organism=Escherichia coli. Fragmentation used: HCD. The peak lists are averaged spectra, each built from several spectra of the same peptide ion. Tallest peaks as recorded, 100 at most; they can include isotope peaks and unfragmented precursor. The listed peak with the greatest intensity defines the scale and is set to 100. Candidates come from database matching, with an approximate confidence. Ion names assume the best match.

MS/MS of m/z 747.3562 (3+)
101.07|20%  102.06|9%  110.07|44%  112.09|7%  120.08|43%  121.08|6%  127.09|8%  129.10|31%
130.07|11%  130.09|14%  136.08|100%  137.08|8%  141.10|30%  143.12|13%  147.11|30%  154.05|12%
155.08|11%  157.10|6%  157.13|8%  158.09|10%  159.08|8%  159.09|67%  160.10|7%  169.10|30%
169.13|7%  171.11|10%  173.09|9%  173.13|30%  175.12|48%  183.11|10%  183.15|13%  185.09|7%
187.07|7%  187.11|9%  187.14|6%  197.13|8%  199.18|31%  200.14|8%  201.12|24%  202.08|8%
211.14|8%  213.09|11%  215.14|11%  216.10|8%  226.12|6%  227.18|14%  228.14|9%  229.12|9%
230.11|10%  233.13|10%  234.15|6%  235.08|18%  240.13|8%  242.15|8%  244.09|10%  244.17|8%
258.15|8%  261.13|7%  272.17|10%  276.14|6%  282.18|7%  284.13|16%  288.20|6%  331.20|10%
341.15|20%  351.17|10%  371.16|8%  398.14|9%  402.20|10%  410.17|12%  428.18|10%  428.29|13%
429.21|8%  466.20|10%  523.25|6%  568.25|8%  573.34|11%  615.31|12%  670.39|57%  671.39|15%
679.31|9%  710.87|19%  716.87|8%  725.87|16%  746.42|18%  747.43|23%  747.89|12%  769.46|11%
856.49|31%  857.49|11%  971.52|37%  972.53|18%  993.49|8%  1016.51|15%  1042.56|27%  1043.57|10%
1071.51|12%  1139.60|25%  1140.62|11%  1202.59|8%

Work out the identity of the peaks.
Q immonium 101.07
E immonium 102.06
R-NH3 immonium 112.09
Y immonium 136.08
Y immonium isotope 137.08
y_1-NH3 158.09
y_1 175.12
b_2 235.08
int. PAN[+0.9840] 284.13
int. PDQ 341.15
int. PAN[+0.9840]S 371.16
b_3 398.14
int. PDQS 428.18
y_5 573.34
y_6 670.39
y_6 isotope 671.39
y_7 769.46
y_8 856.49
y_8 isotope 857.49
y_9 971.52
y_9 isotope 972.53
y_10 1042.56
y_10 isotope 1043.57
y_11 1139.60
y_11 isotope 1140.62

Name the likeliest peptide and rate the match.
SM[+15.9949]YPDQSLYPAN[+0.9840]SVPAVVER (prob. 0.99)

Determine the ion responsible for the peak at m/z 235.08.
The signal at m/z 235.08 corresponds to b_2, namely the first 2 residues (SM), charge 1+.

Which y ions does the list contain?
y1, y5, y6, y7, y8, y9, y10 and y11.

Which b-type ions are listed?
b2 and b3.

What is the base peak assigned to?
The identity of the m/z 136.08 peak is Y immonium: the immonium ion of tyrosine.